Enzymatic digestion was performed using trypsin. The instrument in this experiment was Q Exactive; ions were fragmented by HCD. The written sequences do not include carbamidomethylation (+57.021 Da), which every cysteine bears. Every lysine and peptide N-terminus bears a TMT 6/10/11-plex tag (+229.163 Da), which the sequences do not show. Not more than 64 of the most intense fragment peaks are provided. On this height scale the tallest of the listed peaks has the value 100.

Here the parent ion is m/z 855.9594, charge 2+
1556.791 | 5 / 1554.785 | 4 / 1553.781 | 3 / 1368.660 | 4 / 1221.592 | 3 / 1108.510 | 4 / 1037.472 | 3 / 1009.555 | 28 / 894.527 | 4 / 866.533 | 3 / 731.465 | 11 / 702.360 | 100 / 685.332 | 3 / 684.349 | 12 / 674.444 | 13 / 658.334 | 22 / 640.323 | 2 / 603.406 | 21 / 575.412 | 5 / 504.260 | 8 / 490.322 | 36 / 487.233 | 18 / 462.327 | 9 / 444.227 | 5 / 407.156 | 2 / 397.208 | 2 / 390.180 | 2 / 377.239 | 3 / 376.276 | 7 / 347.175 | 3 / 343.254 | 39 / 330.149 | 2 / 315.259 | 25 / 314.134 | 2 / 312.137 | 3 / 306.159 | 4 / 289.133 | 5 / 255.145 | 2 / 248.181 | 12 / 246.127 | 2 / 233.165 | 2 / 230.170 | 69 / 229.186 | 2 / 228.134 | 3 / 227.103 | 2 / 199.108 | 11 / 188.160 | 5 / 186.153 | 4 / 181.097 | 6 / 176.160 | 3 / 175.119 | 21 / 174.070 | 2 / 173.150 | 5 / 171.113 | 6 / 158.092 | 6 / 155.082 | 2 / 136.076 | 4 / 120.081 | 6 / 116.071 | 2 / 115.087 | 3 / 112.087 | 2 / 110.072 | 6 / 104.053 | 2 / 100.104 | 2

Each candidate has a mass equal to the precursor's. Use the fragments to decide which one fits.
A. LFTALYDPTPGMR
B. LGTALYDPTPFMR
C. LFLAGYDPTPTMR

Choice C (LFLAGYDPTPTMR). b and y ions with a match: 7 for A, 4 for B and 15 for C.

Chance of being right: 0.99
Peak labels: y1 +R at 175.119, y2 +M at 306.159, y4 +PT at 504.260, y6 +PT at 702.360, y9 +GYD at 1037.472, y10 +A at 1108.510, y11 +L at 1221.592, y12 +F at 1368.660, b1 +L at 343.254, b2 +F at 490.322, b3 +L at 603.406, b4 +A at 674.444, b5 +G at 731.465, b6 +Y at 894.527, b7 +D at 1009.555, y1-NH3 at 158.092, y2-NH3 at 289.133, y3-NH3 at 390.180, y4-NH3 at 487.233, y6-H2O at 684.349, y6-NH3 at 685.332, a1 at 315.259, a2 at 462.327, a3 at 575.412, a6 at 866.533, int. PT-CO at 171.113, int. PT-H2O at 181.097, int. PT at 199.108, int. PTM-H2O at 312.137, int. DPT at 314.134, int. PTM at 330.149, int. PTPT at 397.208, int. AGYD at 407.156, Imm-M at 104.053, Imm-R-NH3 at 112.087, Imm-F at 120.081, Imm-Y at 136.076, whole tag at 230.170